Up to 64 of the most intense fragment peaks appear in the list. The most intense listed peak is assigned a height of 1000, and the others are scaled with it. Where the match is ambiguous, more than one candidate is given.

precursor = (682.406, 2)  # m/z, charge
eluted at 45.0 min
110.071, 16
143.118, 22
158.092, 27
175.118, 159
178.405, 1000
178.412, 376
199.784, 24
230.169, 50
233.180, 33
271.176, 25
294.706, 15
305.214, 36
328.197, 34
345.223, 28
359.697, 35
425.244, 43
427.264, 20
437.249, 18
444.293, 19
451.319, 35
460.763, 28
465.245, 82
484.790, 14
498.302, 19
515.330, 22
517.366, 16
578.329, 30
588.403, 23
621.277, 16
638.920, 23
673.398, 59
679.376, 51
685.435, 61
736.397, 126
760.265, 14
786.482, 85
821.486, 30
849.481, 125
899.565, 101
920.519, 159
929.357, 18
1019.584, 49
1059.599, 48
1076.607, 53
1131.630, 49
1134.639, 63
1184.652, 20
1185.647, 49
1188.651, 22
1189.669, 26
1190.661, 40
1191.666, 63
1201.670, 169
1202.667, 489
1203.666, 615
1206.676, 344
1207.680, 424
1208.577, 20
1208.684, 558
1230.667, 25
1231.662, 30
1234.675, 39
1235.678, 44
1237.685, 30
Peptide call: [TMTpro]-C[Carbamidomethyl]LTGLAVGLR (very strong)
Modified residues: a TMTpro tag on the N-terminus and carbamidomethylation on C1 | Formula: C53[13C]7H107N15[15N]2O16S | Explained intensity: 22% | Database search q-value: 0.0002 | Organism: Homo sapiens
Peak assignments: 158.092: y1-NH3; 175.118: y1; 271.176: y2-NH3; 305.214: tag ion; 328.197: y3-NH3; 345.223: y3; 427.264: y4-NH3; 437.249: a1; 444.293: y4; 465.245: b1; 498.302: y5-NH3; 515.330: y5; 578.329: b2; 673.398: precursor-H2O^2; 679.376: b3; 685.435: y7; 736.397: b4; 786.482: y8; 821.486: a5; 849.481: b5; 899.565: y9; 920.519: b6; 1019.584: b7; 1076.607: b8

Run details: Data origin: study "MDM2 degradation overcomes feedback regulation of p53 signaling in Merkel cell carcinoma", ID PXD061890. The sample was taken from Homo sapiens. Digestion: trypsin. The peptide ions were fragmented by HCD; the mass spectrometer was Orbitrap Fusion Lumos.